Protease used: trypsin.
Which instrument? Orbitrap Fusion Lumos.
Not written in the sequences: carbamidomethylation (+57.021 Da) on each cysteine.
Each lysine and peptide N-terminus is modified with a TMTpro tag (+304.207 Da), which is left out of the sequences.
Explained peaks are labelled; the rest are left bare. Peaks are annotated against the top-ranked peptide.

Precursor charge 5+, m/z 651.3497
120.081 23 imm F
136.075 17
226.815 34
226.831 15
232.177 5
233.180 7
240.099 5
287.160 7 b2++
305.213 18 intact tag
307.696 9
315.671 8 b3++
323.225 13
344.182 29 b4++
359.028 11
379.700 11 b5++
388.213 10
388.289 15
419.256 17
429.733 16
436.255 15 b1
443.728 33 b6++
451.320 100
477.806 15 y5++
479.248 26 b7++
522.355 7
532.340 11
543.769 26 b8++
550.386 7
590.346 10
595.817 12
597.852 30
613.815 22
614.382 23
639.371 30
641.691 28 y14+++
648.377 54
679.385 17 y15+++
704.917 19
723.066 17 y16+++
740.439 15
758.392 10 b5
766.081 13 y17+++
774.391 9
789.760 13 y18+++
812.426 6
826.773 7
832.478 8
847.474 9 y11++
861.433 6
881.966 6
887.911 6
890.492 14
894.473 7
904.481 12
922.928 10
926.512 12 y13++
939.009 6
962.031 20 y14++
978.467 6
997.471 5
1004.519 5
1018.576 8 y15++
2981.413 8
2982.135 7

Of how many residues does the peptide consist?
The peptide has 24 residues.

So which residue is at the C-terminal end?
Arginine, symbol R.

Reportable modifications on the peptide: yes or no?
Nope.

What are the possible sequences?
MHGGAQAEMIASAPEEIRDLFSKR
Confidence: almost certain, 99%

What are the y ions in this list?
y5, y11, y13, y14, y15, y16, y17 and y18.

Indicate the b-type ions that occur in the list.
b1, b2, b3, b4, b5, b6, b7 and b8.

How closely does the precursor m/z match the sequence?
Calc. m/z 651.3481, error +2.5 ppm.